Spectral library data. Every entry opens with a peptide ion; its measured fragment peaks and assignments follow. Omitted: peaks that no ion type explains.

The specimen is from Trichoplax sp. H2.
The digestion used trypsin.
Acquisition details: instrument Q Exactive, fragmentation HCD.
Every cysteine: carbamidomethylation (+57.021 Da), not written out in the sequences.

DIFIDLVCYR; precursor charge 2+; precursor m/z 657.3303
120.081 = 920 [imm F]
136.076 = 248 [imm Y]
175.119 = 327 [y1]
201.123 = 999 [a2]
229.118 = 759 [b2]
233.164 = 388 [int. IF-28]
261.159 = 114 [int. IF]
338.182 = 52 [y2]
376.186 = 320 [b3]
498.212 = 204 [y3]
597.278 = 128 [y4]
710.364 = 204 [y5]
825.390 = 610 [y6]
938.472 = 267 [y7]
1085.537 = 166 [y8]
Estimated probability: 99%